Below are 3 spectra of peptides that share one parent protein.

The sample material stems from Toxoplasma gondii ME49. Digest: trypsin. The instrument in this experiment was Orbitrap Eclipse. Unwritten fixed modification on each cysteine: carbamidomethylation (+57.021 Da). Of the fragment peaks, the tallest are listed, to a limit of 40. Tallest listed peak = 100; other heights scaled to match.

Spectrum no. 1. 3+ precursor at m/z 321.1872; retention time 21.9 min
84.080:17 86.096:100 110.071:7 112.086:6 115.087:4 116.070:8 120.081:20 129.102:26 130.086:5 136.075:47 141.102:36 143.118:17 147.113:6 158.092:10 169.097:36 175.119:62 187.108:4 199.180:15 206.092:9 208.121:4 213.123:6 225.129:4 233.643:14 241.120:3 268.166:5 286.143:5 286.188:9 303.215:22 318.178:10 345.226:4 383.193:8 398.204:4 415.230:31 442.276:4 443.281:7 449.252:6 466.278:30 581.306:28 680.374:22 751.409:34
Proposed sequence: LPAVDYKR - 0.99
Assigned peaks: 175.119 y1 | 303.215 y2 | 466.278 y3 | 233.643 y3^2 | 581.306 y4 | 680.374 y5 | 751.409 y6 | 158.092 y1-NH3 | 286.188 y2-NH3 | 449.252 y3-NH3 | 225.129 y3-NH3^2 | 141.102 int. PA-CO | 169.097 int. PA | 268.166 int. PAV | 383.193 int. PAVD | 84.080 Imm-K-NH3 | 86.096 Imm-L/I | 112.086 Imm-R-NH3 | 136.075 Imm-Y

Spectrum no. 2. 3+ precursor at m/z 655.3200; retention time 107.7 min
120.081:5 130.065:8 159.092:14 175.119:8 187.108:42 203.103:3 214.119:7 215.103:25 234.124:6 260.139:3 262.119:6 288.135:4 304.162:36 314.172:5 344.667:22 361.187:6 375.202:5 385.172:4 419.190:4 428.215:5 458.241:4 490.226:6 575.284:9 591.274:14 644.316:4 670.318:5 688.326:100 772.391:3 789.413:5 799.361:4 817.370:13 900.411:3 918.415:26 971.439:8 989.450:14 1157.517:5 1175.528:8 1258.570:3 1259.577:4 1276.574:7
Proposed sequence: DVVNFLTWATEPTADER - 0.99
Assigned peaks: 175.119 y1 | 304.162 y2 | 419.190 y3 | 490.226 y4 | 591.274 y5 | 688.326 y6 | 344.667 y6^2 | 817.370 y7 | 918.415 y8 | 989.450 y9 | 1175.528 y10 | 1276.574 y11 | 215.103 b2 | 314.172 b3 | 428.215 b4 | 575.284 b5 | 789.413 b7 | 670.318 y6-H2O | 799.361 y7-H2O | 900.411 y8-H2O | 971.439 y9-H2O | 1157.517 y10-H2O | 1258.570 y11-H2O | 772.391 b7-NH3 | 187.108 a2 | 214.119 int. VN | 234.124 int. NF-CO | 260.139 int. TW-CO | 262.119 int. NF | 288.135 int. TW | 361.187 int. VNF | 375.202 int. NFL | 385.172 int. PTAD | 120.081 Imm-F | 159.092 Imm-W | 1259.577 y11-H2O iso1

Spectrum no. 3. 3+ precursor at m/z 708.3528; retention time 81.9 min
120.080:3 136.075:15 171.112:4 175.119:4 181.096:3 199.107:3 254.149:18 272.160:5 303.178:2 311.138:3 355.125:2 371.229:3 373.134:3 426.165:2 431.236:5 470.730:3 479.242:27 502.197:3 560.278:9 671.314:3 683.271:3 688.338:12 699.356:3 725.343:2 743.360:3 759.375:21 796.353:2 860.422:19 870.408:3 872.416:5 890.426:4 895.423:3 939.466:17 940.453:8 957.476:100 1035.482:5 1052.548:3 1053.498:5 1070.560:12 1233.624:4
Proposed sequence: GTLVEGADFYLPTAQEQQR - 0.99
Assigned peaks: 175.119 y1 | 303.178 y2 | 431.236 y3 | 560.278 y4 | 688.338 y5 | 759.375 y6 | 860.422 y7 | 957.476 y8 | 479.242 y8^2 | 1070.560 y9 | 1233.624 y10 | 272.160 b3 | 371.229 b4 | 743.360 b8 | 890.426 b9 | 1053.498 b10 | 671.314 y5-NH3 | 939.466 y8-H2O | 940.453 y8-NH3 | 470.730 y8-NH3^2 | 1052.548 y9-H2O | 254.149 b3-H2O | 725.343 b8-H2O | 872.416 b9-H2O | 1035.482 b10-H2O | 171.112 int. PT-CO | 181.096 int. PT-H2O | 199.107 int. PT | 311.138 int. FY | 373.134 int. EGAD | 426.165 int. DFY | 120.080 Imm-F | 136.075 Imm-Y

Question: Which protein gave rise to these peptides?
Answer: Cytochrome c1, heme protein (TGME49_246540, A0A125YTU2).

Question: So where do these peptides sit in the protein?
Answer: LPAVDYKR (74-81), GTLVEGADFYLPTAQEQQR (86-104), DVVNFLTWATEPTADER (340-356).

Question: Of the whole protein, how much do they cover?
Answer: Of 398 residues, they cover 44 (11%).